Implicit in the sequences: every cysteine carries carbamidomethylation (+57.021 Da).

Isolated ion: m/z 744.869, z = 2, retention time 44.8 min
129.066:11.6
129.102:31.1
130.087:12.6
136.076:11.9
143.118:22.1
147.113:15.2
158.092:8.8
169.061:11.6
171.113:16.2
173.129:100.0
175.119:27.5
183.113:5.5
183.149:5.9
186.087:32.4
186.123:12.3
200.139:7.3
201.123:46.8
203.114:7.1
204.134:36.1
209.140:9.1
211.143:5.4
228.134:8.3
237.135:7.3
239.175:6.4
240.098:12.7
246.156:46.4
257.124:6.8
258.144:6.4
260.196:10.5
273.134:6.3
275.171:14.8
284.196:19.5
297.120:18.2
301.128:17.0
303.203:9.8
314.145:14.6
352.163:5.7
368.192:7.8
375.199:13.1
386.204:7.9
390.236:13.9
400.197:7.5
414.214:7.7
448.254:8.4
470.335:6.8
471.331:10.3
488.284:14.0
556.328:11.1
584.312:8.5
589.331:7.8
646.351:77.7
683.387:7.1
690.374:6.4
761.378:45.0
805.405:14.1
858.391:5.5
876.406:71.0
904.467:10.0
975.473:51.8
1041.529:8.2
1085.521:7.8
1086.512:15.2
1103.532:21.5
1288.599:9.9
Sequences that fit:
1) SLGQQVDDGTLEAR (prob. 99%)
Modified residues: none
Calculated mass: 1487.7216 Da
Matched intensity: 58%
Backbone bonds with an ion: 12 of 13
Protein: Phospholipid-binding lipoprotein (PMI3689, B4EXN9)
Location: 40-53
Taxon: Proteus mirabilis
Fragment assignments: 158.09 [y1-NH3]; 173.13 [a2]; 175.12 [y1]; 183.11 [b2-H2O]; 186.09 [int(GQ)]; 200.14 [int(QV-CO)]; 201.12 [b2]; 228.13 [int(QV)]; 246.16 [y2]; 257.12 [int(QQ)]; 258.14 [b3]; 314.15 [int(GQQ)]; 368.19 [b4-H2O]; 375.20 [y3]; 386.20 [b4]; 488.28 [y4]; 589.33 [y5]; 646.35 [y6]; 761.38 [y7]; 858.39 [y8-H2O]; 876.41 [y8]; 975.47 [y9]; 1085.52 [y10-H2O]; 1086.51 [y10-NH3]; 1103.53 [y10]
Probably co-isolated: GIIYHVDATQSVGK (2+), giving 147.11 [y1]; 171.11 [b2]; 204.13 [y2]; 284.20 [b3]; 303.20 [y3]; 390.24 [y4]; 683.39 [b6]; 690.37 [y7]; 805.41 [y8]; 904.47 [y9]; 1041.53 [y10]

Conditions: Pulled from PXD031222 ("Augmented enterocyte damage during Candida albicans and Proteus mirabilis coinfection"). The study covers Candida albicans and Proteus mirabilis HI4320. Recorded for this sample: strain: HI4320; medium: KBM cell culture medium; treatment: none (unconditioned medium); time: 5 h. Digestion enzyme: trypsin. MS/MS acquired on Q Exactive HF.